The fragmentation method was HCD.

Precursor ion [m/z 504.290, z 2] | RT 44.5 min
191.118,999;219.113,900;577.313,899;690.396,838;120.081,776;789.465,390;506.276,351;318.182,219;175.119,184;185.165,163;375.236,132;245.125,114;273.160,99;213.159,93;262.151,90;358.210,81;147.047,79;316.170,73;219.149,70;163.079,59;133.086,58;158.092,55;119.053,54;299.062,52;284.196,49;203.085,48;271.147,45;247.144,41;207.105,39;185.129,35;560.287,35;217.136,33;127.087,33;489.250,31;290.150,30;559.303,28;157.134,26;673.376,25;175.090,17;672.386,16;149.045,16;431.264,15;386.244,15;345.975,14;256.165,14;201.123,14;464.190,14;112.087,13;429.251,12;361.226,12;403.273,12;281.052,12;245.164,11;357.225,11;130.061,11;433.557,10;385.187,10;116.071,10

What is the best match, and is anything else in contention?
AFVLAMLSR
Confidence in the match: 0.99

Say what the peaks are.
mz,ion
191.118,a2
219.113,b2
577.313,y5
690.396,y6
120.081,Imm-F
789.465,y7
506.276,y4
318.182,b3
175.119,y1
185.165,internal VL-CO
375.236,y3
245.125,y2-NH3
213.159,internal VL
262.151,y2
358.210,y3-NH3
316.170,internal LAM
219.149,internal FV-CO
158.092,y1-NH3
284.196,internal VLA
203.085,internal AM
247.144,internal FV
185.129,internal LA
560.287,y5-NH3
489.250,y4-NH3
559.303,y5-H2O
157.134,internal LA-CO
673.376,y6-NH3
175.090,internal AM-CO
672.386,y6-H2O
431.264,b4
201.123,internal LS
112.087,Imm-R-NH3
429.251,internal LAML
403.273,a4
357.225,y3-H2O

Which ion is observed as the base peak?
The peak at m/z 191.118 is assigned to a2, which represents the first 2 residues (AF), charge 1+, minus CO.

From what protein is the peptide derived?
ATP-dependent RNA helicase DDX19A (DDX19A, Q9NUU7), residues 146 to 154; number of other genes with the same peptide: 1.

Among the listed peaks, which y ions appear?
y1, y2, y3, y4, y5, y6 and y7.

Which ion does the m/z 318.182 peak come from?
The m/z 318.182 peak is b3, meaning the first 3 residues (AFV), charge 1+.